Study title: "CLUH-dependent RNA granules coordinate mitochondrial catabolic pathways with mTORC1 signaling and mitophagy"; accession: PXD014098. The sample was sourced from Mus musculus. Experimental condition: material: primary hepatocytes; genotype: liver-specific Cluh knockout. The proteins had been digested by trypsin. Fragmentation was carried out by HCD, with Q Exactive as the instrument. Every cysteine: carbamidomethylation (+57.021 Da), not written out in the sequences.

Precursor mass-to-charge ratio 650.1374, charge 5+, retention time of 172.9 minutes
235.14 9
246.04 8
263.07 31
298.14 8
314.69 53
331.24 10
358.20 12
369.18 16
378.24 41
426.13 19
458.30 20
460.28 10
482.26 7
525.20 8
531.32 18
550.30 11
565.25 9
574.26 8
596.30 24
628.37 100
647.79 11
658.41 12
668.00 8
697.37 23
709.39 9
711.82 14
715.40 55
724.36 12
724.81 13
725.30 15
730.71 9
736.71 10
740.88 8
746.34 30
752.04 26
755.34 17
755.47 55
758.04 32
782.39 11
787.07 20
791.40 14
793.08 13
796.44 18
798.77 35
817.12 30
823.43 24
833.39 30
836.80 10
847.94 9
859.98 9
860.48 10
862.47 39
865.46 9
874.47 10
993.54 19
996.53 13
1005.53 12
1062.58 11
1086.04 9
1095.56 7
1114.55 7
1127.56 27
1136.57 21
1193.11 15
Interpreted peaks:
b2	263.07
int PAE	298.14
y6^2+	314.69
y3	331.24
y7^2+	358.20
int PAEA	369.18
b3	426.13
y4	460.28
int PAEAL	482.26
b4	525.20
y5	531.32
y6	628.37
y7	715.40
b19^3+	724.36
b20^3+	758.04
y22^3+	798.77
y8	862.47
b19^2+	1086.04
b20-H2O^2+	1127.56
b20^2+	1136.57
b21^2+	1193.11
What it could be: {"DM[+15.9949]YVNTIGHREAERALQLGTLFSPAEALK": "90%"}
Elemental formula: C142H228N40O45S; Calculated mass: 3245.6503 Da; Error: +0.1 ppm; Backbone bonds with an ion: 12 of 28; Protein match: Enoyl-CoA delta isomerase 1, mitochondrial (Eci1, P42125); Location: 178-206; Organism: Mus musculus; Precursor neutral mass: 3245.651 Da; Order not shown by the fragments: D1-M2, N5-I7, G8-G19, A27-K29